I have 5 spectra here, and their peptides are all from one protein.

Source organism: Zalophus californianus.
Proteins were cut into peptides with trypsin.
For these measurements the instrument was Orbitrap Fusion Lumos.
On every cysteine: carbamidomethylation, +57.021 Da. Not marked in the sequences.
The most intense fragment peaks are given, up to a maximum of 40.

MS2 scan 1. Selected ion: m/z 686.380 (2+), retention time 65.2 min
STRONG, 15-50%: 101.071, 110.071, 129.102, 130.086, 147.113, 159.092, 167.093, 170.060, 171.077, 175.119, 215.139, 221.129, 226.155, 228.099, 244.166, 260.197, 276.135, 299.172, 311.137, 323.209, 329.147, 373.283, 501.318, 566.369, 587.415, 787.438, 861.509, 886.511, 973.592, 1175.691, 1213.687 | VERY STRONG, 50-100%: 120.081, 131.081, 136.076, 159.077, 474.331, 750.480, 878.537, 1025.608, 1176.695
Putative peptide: SASTFQYITLLK [99%]
Interpreted peaks:
147.113 y1
260.197 y2
373.283 y3
474.331 y4
587.415 y5
750.480 y6
878.537 y7
1025.608 y8
1213.687 y10
159.077 b2
129.102 y1-H2O
130.086 y1-NH3
861.509 y7-NH3
228.099 b3-H2O
329.147 b4-H2O
131.081 a2
215.139 int IT
276.135 int FQ
101.071 Imm-Q
120.081 Imm-F
136.076 Imm-Y

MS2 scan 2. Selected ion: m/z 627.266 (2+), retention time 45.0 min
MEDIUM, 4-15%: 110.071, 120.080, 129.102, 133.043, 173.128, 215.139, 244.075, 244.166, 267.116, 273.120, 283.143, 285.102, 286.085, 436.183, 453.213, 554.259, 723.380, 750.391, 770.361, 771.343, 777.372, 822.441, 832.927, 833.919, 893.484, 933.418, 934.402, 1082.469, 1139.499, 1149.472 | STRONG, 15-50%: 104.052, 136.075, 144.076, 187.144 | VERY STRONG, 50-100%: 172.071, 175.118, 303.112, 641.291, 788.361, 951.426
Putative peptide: NGMYFSTYDR [99%]
Interpreted peaks:
175.118 y1
453.213 y3
554.259 y4
641.291 y5
788.361 y6
951.426 y7
1082.469 y8
1139.499 y9
172.071 b2
303.112 b3
273.120 y2-NH3
436.183 y3-NH3
770.361 y6-H2O
771.343 y6-NH3
933.418 y7-H2O
934.402 y7-NH3
285.102 b3-H2O
286.085 b3-NH3
144.076 a2
104.052 Imm-M
120.080 Imm-F
136.075 Imm-Y

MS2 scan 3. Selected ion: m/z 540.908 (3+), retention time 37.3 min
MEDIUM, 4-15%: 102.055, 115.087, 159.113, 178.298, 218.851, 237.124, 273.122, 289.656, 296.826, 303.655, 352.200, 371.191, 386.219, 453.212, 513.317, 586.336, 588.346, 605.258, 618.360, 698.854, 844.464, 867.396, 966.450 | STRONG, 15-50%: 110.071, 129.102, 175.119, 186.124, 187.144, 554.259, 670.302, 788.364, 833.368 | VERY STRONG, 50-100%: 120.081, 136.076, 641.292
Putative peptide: TIHNGM(ox)YFSTYDR [99%]
Interpreted peaks:
175.119 y1
453.212 y3
554.259 y4
641.292 y5
788.364 y6
352.200 b3
670.302 b6
833.368 b7
273.122 y2-NH3
187.144 a2
110.071 Imm-H
120.081 Imm-F
136.076 Imm-Y

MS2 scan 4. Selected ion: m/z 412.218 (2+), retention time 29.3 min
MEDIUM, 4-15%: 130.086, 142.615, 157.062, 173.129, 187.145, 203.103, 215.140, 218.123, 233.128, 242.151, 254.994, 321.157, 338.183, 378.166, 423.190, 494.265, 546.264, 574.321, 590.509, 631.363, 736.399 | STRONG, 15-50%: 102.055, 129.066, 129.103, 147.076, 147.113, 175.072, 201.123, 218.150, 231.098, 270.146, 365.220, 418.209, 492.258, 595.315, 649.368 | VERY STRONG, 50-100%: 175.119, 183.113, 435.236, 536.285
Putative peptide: SSLTPYR [99%]
Interpreted peaks:
175.119 y1
338.183 y2
435.236 y3
536.285 y4
649.368 y5
736.399 y6
175.072 b2
321.157 y2-NH3
418.209 y3-NH3
631.363 y5-H2O
157.062 b2-H2O
270.146 b3-H2O
147.076 a2
173.129 int SL-CO
183.113 int SL-H2O
187.145 int LT-CO
201.123 int SL
215.140 int LT

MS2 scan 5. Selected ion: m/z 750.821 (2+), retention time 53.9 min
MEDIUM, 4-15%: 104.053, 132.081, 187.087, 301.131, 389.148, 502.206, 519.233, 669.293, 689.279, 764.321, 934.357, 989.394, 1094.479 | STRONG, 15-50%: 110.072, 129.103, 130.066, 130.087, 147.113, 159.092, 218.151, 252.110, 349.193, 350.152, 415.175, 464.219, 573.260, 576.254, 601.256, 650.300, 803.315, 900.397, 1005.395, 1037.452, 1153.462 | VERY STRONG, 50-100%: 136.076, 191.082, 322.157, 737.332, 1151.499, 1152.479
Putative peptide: YWGGHYSWDMAK [99%]
Interpreted peaks:
147.113 y1
218.151 y2
349.193 y3
464.219 y4
650.300 y5
737.332 y6
900.397 y7
1037.452 y8
519.233 y8^2
1094.479 y9
1151.499 y10
576.254 y10^2
669.293 y11^2
350.152 b2
601.256 b5
764.321 b6
129.103 y1-H2O
130.087 y1-NH3
322.157 a2
573.260 a5
252.110 int GGH
301.131 int HY
389.148 int SWD
415.175 int GGHY
104.053 Imm-M
110.072 Imm-H
136.076 Imm-Y
159.092 Imm-W

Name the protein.
Fibrinogen beta chain (FGB, A0A6J2DE39).

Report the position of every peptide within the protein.
SASTFQYITLLK (134-145), SSLTPYR (254-260), TIHNGMYFSTYDR (391-403), NGMYFSTYDR (394-403), YWGGHYSWDMAK (440-451).

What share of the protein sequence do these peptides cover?
Coverage by residue: 44 of 484 (9%).